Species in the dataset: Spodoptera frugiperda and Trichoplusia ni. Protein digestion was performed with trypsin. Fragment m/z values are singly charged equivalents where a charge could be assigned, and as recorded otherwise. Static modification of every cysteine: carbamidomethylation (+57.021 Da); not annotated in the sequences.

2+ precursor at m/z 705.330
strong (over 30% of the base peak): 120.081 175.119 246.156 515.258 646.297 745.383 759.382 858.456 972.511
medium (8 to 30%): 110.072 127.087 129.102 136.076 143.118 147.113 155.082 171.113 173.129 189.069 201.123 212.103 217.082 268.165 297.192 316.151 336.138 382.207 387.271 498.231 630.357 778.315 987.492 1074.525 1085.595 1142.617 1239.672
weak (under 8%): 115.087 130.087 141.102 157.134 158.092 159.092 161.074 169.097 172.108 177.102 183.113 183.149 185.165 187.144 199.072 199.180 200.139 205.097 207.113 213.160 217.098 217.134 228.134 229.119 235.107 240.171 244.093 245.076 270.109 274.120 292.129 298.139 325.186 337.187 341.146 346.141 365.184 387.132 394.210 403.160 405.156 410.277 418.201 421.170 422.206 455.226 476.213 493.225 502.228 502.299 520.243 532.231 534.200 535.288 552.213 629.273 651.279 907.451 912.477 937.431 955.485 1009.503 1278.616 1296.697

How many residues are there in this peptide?
It has 13 residues.

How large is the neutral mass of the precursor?
1408.645 Da. Working: subtract the proton mass 1.00728 from the m/z, then multiply by 2.

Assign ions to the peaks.
175.12 y1, 246.16 y2, 418.20 y4, 515.26 y5, 646.30 y6, 759.38 y7, 858.46 y8, 987.49 y9, 1074.53 y10, 1278.62 y12, 189.07 b2, 336.14 b3, 552.21 b5, 651.28 b6, 158.09 y1-NH3, 498.23 y5-NH3, 629.27 y6-NH3, 405.16 b4-H2O, 534.20 b5-H2O, 161.07 a2, 127.09 int PG-CO, 155.08 int PG, 177.10 int GF-CO, 185.17 int VI-CO, 199.07 int SE-H2O, 201.12 int EV-CO, 205.10 int GF, 207.11 int FS-CO, 213.16 int VI, 217.08 int SE, 217.10 int FS-H2O, 229.12 int EV, 235.11 int FS, 244.09 int GDA, 270.11 int PGD, 274.12 int GFS-H2O, 292.13 int GFS, 298.14 int SEV-H2O, 316.15 int SEV, 341.15 int PGDA, 421.17 int GFSE, 120.08 F immonium

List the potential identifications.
{"MGFSEVIMPGDAR": "99%"}

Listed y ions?
y1, y2, y4, y5, y6, y7, y8, y9, y10 and y12.